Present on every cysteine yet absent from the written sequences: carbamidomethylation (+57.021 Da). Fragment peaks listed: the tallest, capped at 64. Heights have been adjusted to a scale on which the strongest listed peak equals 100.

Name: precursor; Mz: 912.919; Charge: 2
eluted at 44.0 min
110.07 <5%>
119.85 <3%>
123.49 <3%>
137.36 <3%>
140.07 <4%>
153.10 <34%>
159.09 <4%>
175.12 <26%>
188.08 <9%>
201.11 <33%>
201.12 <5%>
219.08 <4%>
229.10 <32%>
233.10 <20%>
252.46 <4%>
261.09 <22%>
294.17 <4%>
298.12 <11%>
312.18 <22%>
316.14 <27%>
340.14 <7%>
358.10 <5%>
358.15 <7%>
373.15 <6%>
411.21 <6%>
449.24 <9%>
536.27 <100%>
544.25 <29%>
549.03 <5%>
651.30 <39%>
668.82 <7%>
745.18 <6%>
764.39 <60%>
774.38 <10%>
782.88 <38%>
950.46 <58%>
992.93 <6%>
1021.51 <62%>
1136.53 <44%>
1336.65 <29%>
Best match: MEPMSLDAWLDSHHR
Reliability: 99%
PTMs: none; Formula: C78H117N23O24S2; Calculated monoisotopic mass: 1823.8083 Da; Explained intensity: 89%; Observed mass: 1823.823 Da; Order not shown by the fragments: M1-E2, S5-L6
Peaks accounted for:
110.07 <5%> = imm. H
119.85 <3%> = unknown
123.49 <3%> = unknown
137.36 <3%> = unknown
140.07 <4%> = unknown
153.10 <34%> = unknown
159.09 <4%> = imm. W
175.12 <26%> = y1
188.08 <9%> = unknown
201.11 <33%> = internal-PM-CO
201.12 <5%> = internal-SL
219.08 <4%> = internal-MS
229.10 <32%> = internal-PM
233.10 <20%> = a2
252.46 <4%> = unknown
261.09 <22%> = b2
294.17 <4%> = y2-H2O
298.12 <11%> = internal-PMS-H2O
312.18 <22%> = y2
316.14 <27%> = internal-PMS
340.14 <7%> = b3-H2O
358.10 <5%> = unknown
358.15 <7%> = b3
373.15 <6%> = internal-DAW
411.21 <6%> = unknown
449.24 <9%> = y3
536.27 <100%> = y4
544.25 <29%> = internal-PMSLD
549.03 <5%> = unknown
651.30 <39%> = y5
668.82 <7%> = y11^2
745.18 <6%> = unknown
764.39 <60%> = y6
774.38 <10%> = y13-NH3^2
782.88 <38%> = y13^2
950.46 <58%> = y7
992.93 <6%> = unknown
1021.51 <62%> = y8
1136.53 <44%> = y9
1336.65 <29%> = y11

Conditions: Sample origin: Homo sapiens. MS2 fragmentation method: HCD.